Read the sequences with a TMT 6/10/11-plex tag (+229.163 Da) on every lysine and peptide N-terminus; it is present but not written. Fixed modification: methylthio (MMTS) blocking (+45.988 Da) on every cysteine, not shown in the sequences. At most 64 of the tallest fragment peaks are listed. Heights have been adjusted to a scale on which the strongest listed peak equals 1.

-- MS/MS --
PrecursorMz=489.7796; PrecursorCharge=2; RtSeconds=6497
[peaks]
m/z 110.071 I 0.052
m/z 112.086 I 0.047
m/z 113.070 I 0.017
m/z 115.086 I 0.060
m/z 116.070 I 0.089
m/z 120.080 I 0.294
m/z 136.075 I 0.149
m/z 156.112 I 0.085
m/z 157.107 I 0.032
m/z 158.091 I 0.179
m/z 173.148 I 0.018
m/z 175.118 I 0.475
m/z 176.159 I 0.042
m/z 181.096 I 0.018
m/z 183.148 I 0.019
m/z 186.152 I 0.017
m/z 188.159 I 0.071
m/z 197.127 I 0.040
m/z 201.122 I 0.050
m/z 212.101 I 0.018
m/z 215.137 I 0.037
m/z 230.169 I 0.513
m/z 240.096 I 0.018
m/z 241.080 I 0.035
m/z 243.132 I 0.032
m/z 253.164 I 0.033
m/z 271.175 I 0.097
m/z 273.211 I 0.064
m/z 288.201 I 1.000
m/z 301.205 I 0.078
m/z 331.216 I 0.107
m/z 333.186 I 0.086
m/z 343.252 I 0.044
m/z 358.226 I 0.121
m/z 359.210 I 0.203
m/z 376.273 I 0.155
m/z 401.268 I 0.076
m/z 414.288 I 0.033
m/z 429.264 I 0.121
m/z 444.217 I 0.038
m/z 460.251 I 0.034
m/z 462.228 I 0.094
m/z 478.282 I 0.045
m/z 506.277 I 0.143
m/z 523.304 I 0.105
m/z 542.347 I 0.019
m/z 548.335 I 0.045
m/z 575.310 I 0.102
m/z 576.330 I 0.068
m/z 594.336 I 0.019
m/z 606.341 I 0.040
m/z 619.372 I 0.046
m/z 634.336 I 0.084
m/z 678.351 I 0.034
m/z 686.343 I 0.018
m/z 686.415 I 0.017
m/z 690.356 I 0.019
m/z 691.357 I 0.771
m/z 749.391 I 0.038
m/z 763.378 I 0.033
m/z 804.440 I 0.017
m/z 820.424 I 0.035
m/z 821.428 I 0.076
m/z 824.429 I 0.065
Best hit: AGAFDLR
Confidence in the match: probable
Elemental formula: C41[13C]4H72N11[15N]O12
Explained intensity: 61%
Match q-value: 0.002
Measured neutral mass: 977.545 Da
Order not fixed by the main ion series: none
Assignments: 112.086 [imm(R-NH3)]; 120.080 [imm(F)]; 157.107 [y1-H2O]; 158.091 [y1-NH3]; 175.118 [y1]; 230.169 [intact tag]; 271.175 [y2-NH3]; 273.211 [a1]; 288.201 [y2]; 301.205 [b1]; 358.226 [b2]; 401.268 [a3]; 429.264 [b3]; 548.335 [a4]; 576.330 [b4]; 678.351 [y6]; 691.357 [b5]; 804.440 [b6]

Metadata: Species in the dataset: Mus musculus and Rattus norvegicus. Digestion was done with trypsin. Instrument | Q Exactive HF.